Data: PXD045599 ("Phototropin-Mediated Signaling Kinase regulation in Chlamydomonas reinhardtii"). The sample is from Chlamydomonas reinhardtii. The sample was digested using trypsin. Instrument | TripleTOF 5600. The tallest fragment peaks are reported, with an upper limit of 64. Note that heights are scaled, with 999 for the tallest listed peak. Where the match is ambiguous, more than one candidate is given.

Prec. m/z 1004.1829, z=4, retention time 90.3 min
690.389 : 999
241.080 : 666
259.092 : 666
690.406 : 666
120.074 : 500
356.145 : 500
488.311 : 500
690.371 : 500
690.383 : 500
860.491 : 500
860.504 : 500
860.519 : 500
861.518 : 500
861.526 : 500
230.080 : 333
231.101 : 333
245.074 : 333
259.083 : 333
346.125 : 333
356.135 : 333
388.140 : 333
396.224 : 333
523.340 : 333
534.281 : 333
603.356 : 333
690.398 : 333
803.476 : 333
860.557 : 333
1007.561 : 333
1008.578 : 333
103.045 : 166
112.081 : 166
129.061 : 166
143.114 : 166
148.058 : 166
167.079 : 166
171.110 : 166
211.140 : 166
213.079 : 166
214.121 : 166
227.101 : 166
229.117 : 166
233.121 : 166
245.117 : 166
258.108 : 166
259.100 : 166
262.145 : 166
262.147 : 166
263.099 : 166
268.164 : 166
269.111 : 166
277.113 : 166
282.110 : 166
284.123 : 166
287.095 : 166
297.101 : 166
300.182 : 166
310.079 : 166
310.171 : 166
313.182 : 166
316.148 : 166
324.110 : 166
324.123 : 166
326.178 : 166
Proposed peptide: AALGPLDDNM(+15.99)EEDDEEEEEEEEDAGNDFGLSDLLSR
Reliability: possible
Observed mass: 4012.702 Da
Peak identities: 262.147 = y2; 313.182 = b4; 488.311 = y4; 603.356 = y5; 690.383 = y6; 803.476 = y7; 860.491 = y8; 1007.561 = y9